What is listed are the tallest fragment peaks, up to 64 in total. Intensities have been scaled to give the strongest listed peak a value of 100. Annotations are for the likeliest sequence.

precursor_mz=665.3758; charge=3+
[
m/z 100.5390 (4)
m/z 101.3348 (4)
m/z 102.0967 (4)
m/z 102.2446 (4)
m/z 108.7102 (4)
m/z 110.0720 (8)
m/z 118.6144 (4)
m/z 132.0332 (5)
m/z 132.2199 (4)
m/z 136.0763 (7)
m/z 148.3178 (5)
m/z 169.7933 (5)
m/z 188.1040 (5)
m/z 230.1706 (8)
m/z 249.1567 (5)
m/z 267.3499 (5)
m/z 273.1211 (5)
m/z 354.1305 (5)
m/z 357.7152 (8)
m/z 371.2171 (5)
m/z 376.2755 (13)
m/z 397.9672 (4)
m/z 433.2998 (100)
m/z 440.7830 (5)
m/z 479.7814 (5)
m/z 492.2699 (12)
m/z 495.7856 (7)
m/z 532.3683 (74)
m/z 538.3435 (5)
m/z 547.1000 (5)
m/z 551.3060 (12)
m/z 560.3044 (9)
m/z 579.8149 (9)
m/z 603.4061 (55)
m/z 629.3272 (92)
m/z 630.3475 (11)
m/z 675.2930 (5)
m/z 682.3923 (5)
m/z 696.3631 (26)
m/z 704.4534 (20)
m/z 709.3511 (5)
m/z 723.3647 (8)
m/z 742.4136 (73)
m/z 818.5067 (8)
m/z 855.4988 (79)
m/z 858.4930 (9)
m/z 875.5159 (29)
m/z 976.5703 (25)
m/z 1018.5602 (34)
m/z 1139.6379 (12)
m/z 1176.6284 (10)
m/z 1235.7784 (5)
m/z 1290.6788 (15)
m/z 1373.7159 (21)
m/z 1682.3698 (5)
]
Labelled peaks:
376.2755 → y1
433.2998 → y2
532.3683 → y3
603.4061 → y4
704.4534 → y5
818.5067 → y6
875.5159 → y7
976.5703 → y8
1139.6379 → y9
492.2699 → b2
629.3272 → b3
742.4136 → b4
855.4988 → b5
1018.5602 → b6
560.3044 → b7^2
1176.6284 → b8
1290.6788 → b9
696.3631 → b10^2
858.4930 → y7-NH3
479.7814 → y8-H2O^2
551.3060 → b7-H2O^2
579.8149 → b8-H2O^2
1373.7159 → b10-H2O
723.3647 → b11-NH3^2
273.1211 → int TGN
110.0720 → imm. H
136.0763 → imm. Y
230.1706 → whole tag
Potential peptides:
1) (+229.16)-FDHILYTGNTAVGK(+229.16) (99%)
Elemental formula: C86[13C]8H146N20[15N]2O25; Theoretical neutral mass: 1993.1039 Da; Error: +0.9 ppm; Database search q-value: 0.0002; Neutral mass: 1993.106 Da

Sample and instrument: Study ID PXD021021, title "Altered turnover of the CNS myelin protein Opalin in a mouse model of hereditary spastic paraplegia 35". Sample source (organism): Mus musculus. Experimental condition: material: brain myelin; mixed conditions: wild type and FA2H knockout at 6, 13 and 17 months. The protein sample was treated with trypsin for digestion. Tandem mass spectra were obtained on LTQ Orbitrap Velos. Fragments with a clear isotope pattern were recalculated as singly charged ions.